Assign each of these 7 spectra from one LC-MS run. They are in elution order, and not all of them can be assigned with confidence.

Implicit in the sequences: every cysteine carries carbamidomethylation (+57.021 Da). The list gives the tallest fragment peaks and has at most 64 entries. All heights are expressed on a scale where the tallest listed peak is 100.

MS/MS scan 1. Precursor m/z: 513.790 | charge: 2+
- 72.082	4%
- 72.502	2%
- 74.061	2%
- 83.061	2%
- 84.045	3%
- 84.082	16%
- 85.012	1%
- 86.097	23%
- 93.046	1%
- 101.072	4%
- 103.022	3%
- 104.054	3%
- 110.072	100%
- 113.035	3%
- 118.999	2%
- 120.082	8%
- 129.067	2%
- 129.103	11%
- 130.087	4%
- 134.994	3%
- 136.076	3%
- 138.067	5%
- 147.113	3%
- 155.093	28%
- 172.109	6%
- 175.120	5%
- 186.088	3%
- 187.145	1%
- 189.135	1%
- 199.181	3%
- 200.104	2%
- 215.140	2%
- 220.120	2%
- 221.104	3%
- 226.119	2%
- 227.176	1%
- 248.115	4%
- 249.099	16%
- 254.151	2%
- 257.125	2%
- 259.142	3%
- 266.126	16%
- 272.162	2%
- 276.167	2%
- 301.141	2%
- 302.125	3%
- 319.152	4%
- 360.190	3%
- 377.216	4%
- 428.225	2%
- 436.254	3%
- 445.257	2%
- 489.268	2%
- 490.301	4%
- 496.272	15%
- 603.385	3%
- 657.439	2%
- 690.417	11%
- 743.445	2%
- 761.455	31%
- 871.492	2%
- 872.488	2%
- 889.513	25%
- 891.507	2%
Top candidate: HQASLLTSR[Methyl]
Match confidence: 90%
Elemental formula: C43H75N15O14
Bonds covered: 8 of 8
Peaks accounted for:
| m/z | ion |
|---|---|
| 189.135 | y1+ |
| 276.167 | y2+ |
| 377.216 | y3+ |
| 490.301 | y4+ |
| 603.385 | y5+ |
| 690.417 | y6+ |
| 761.455 | y7+ |
| 889.513 | y8+ |
| 445.257 | y8++ |
| 266.126 | b2+ |
| 172.109 | y1-NH3+ |
| 259.142 | y2-NH3+ |
| 360.190 | y3-NH3+ |
| 743.445 | y7-H2O+ |
| 872.488 | y8-NH3+ |
| 436.254 | y8-H2O++ |
| 248.115 | b2-H2O+ |
| 249.099 | b2-NH3+ |
| 319.152 | b3-H2O+ |
| 187.145 | internal LT-CO |
| 199.181 | internal LL-CO |
| 200.104 | internal QA |
| 215.140 | internal LT |
| 227.176 | internal LL |
| 254.151 | internal ASL-H2O |
| 272.162 | internal ASL |
| 74.061 | T immonium |
| 84.045 | Q-NH3 immonium |
| 86.097 | L/I immonium |
| 101.072 | Q immonium |
| 110.072 | H immonium |

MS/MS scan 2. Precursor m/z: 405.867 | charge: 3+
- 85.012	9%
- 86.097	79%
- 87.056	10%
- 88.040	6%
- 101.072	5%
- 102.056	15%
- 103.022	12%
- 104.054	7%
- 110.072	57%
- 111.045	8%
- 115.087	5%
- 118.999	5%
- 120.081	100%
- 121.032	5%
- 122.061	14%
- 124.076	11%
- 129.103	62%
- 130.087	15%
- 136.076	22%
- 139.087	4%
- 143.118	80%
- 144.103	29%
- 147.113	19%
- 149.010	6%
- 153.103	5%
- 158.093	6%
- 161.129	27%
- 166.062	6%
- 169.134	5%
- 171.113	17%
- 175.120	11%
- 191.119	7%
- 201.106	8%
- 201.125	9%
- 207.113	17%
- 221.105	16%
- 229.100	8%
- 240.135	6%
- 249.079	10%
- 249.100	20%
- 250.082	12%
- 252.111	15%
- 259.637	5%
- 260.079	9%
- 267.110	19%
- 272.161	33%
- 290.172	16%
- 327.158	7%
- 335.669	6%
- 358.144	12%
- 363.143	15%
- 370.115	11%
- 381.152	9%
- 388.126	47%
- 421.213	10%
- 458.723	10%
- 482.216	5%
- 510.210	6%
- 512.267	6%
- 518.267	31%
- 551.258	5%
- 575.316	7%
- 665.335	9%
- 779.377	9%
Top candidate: AVEHNFPME[Methyl]K
Match confidence: 85%
Elemental formula: C54H82N14O16S
Bonds covered: 8 of 9
Peaks accounted for:
| m/z | ion |
|---|---|
| 147.113 | y1+ |
| 290.172 | y2+ |
| 421.213 | y3+ |
| 518.267 | y4+ |
| 259.637 | y4++ |
| 665.335 | y5+ |
| 779.377 | y6+ |
| 458.723 | y7++ |
| 171.113 | b2+ |
| 551.258 | b5+ |
| 129.103 | y1-H2O+ |
| 130.087 | y1-NH3+ |
| 153.103 | b2-H2O+ |
| 143.118 | a2+ |
| 272.161 | a3+ |
| 363.143 | internal EHN-H2O |
| 381.152 | internal EHN |
| 87.056 | N immonium |
| 102.056 | E immonium |
| 104.054 | M immonium |
| 110.072 | H immonium |
| 120.081 | F immonium |

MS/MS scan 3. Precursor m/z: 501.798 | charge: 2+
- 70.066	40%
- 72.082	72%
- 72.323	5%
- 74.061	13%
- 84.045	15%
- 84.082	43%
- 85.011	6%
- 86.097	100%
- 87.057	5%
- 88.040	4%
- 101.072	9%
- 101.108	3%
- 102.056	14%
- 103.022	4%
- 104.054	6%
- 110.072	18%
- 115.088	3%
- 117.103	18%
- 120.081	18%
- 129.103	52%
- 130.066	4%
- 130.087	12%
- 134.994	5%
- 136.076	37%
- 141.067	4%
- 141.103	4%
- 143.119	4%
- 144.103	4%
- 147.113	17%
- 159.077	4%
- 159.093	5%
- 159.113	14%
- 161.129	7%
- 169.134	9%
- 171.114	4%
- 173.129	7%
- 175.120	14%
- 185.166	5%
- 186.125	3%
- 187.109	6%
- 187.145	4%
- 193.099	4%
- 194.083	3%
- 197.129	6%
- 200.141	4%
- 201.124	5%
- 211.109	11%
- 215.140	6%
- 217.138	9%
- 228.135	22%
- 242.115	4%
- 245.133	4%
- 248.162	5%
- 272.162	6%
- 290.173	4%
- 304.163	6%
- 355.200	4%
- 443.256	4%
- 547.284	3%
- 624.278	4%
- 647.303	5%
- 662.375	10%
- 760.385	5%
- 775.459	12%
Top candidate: VQLGTTLE[Methyl]K
Match confidence: 90%
Elemental formula: C44H79N11O15
Bonds covered: 4 of 8
Peaks accounted for:
| m/z | ion |
|---|---|
| 147.113 | y1+ |
| 290.173 | y2+ |
| 662.375 | y6+ |
| 775.459 | y7+ |
| 228.135 | b2+ |
| 129.103 | y1-H2O+ |
| 130.087 | y1-NH3+ |
| 272.162 | y2-H2O+ |
| 443.256 | y8-H2O++ |
| 211.109 | b2-NH3+ |
| 200.141 | a2+ |
| 72.082 | V immonium |
| 74.061 | T immonium |
| 84.045 | Q-NH3 immonium |
| 84.082 | K-NH3 immonium |
| 86.097 | L/I immonium |
| 101.072 | Q immonium |
| 101.108 | K immonium |

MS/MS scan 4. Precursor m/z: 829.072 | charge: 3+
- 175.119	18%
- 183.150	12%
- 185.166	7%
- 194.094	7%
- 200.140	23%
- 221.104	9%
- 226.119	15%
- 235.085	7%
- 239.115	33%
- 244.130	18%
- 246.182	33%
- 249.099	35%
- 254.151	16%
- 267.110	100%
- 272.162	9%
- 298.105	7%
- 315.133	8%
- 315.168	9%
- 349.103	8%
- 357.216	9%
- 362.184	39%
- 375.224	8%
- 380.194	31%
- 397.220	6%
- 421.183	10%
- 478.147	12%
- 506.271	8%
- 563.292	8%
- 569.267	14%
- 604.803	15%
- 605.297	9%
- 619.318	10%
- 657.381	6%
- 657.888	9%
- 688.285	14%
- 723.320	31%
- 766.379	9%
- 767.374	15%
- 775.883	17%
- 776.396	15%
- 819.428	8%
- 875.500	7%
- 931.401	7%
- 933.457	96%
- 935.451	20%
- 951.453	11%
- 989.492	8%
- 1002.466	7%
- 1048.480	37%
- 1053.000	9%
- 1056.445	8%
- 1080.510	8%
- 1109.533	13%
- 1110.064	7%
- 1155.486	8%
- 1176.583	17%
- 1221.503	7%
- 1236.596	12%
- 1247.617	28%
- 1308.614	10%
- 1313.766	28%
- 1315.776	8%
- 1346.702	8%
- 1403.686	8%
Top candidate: HEIKEEGQEGVAKDPICGMEVK via the M+2 peak
Match confidence: 99%
Elemental formula: C104H171N29O37S2
Bonds covered: 15 of 21
Peaks accounted for:
| m/z | ion |
|---|---|
| 246.182 | y2+ |
| 375.224 | y3+ |
| 506.271 | y4+ |
| 563.292 | y5+ |
| 723.320 | y6+ |
| 933.457 | y8+ |
| 1048.480 | y9+ |
| 1176.583 | y10+ |
| 1247.617 | y11+ |
| 1346.702 | y12+ |
| 1403.686 | y13+ |
| 267.110 | b2+ |
| 380.194 | b3+ |
| 766.379 | b6+ |
| 951.453 | b8+ |
| 1080.510 | b9+ |
| 569.267 | b10++ |
| 1236.596 | b11+ |
| 775.883 | b14++ |
| 357.216 | y3-H2O+ |
| 249.099 | b2-H2O+ |
| 362.184 | b3-H2O+ |
| 619.318 | b5-H2O+ |
| 767.374 | b14-NH3++ |
| 239.115 | a2+ |
| 200.140 | internal AK |
| 244.130 | internal KD |
| 315.133 | internal EGQ |
| 315.168 | internal AKD |
| 349.103 | internal CGM |
| 478.147 | internal CGME |
| 688.285 | internal PICGME |

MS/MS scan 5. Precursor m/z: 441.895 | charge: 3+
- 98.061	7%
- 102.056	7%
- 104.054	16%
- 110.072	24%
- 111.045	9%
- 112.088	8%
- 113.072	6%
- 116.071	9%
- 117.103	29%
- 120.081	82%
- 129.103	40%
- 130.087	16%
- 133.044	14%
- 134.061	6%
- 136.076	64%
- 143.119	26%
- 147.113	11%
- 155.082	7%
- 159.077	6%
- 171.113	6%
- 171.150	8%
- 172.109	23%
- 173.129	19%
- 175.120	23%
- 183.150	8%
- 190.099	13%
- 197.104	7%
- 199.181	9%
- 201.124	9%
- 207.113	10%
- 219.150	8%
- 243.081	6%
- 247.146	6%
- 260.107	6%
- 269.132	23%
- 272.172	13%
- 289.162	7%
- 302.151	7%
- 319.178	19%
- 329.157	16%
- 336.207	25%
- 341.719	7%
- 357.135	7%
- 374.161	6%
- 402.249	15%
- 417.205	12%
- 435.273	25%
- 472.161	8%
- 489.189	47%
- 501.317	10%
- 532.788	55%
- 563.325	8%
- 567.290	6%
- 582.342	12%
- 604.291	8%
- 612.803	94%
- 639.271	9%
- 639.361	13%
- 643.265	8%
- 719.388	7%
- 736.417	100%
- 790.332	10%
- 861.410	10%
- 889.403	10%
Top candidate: VCGRDPGFVFR[Methyl]
Match confidence: 80%
Peaks accounted for:
| m/z | ion |
|---|---|
| 336.207 | y2+ |
| 435.273 | y3+ |
| 582.342 | y4+ |
| 639.361 | y5+ |
| 736.417 | y6+ |
| 532.788 | y9++ |
| 612.803 | y10++ |
| 260.107 | b2+ |
| 889.403 | b8+ |
| 172.109 | y1-NH3+ |
| 319.178 | y2-NH3+ |
| 719.388 | y6-NH3+ |
| 604.291 | y10-NH3++ |
| 861.410 | a8+ |
| 155.082 | internal PG |
| 219.150 | internal FV-CO |
| 247.146 | internal FV |
| 302.151 | internal PGF |
| 329.157 | internal GRD |
| 374.161 | internal CGR |
| 489.189 | internal CGRD |
| 112.088 | R-NH3 immonium |
| 120.081 | F immonium |
| 133.044 | C(cam) immonium |

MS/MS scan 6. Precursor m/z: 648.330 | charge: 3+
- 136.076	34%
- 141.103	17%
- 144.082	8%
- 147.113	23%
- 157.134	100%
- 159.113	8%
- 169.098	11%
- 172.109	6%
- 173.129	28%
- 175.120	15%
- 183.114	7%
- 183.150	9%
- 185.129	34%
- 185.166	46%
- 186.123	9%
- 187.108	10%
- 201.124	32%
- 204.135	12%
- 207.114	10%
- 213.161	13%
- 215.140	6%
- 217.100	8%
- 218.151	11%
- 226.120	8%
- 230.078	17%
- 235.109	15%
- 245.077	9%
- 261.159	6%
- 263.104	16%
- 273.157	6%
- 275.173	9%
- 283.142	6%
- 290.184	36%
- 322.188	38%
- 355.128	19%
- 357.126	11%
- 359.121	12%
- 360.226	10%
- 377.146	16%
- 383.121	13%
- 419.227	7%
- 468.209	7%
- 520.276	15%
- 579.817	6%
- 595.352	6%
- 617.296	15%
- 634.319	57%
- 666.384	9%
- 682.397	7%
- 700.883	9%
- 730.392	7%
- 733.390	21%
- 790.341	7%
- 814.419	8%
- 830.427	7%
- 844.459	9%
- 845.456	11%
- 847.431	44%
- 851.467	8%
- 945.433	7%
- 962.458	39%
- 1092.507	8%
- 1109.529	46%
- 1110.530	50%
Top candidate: ISDGPSYHIQGLKDEQR
Match confidence: 30%
Peaks accounted for:
| m/z | ion |
|---|---|
| 175.120 | y1+ |
| 845.456 | y7+ |
| 814.419 | y14++ |
| 201.124 | b2+ |
| 183.114 | b2-H2O+ |
| 173.129 | a2+ |
| 136.076 | Y immonium |

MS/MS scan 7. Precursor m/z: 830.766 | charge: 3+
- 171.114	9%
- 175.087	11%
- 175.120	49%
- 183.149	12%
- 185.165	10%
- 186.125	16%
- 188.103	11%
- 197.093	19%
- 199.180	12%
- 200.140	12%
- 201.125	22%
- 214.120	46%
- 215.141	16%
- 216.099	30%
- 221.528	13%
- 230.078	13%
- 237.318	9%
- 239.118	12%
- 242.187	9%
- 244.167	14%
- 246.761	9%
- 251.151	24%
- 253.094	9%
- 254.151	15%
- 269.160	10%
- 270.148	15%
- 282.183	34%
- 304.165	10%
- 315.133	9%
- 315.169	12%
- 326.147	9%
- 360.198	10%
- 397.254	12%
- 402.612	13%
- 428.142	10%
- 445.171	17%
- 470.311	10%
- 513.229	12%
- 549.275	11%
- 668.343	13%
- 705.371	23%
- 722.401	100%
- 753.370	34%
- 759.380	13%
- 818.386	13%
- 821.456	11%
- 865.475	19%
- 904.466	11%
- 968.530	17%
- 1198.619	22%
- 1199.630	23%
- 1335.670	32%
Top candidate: VNTNDNTPAIIHTEFVPNNHLK via the M+2 peak
Match confidence: 85%
Elemental formula: C109H170N32O35
Bonds covered: 9 of 21
Peaks accounted for:
| m/z | ion |
|---|---|
| 397.254 | y3+ |
| 722.401 | y6+ |
| 821.456 | y7+ |
| 968.530 | y8+ |
| 1198.619 | y10+ |
| 1335.670 | y11+ |
| 668.343 | y11++ |
| 865.475 | y15++ |
| 214.120 | b2+ |
| 315.169 | b3+ |
| 242.187 | y2-H2O+ |
| 705.371 | y6-NH3+ |
| 197.093 | b2-NH3+ |
| 186.125 | a2+ |
| 282.183 | internal PAI |
| 326.147 | internal PNN |
| 445.171 | internal NTND |
| 1199.630 | y10+ 13C |

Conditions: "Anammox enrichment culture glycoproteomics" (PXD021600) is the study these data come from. Organisms in this study: Candidatus Kuenenia stuttgartensis and Candidatus Brocadia sapporoensis. Experimental condition: material: enrichment culture biomass. Proteins were digested with trypsin. The mass spectrometer used was Q Exactive, with HCD as the fragmentation method.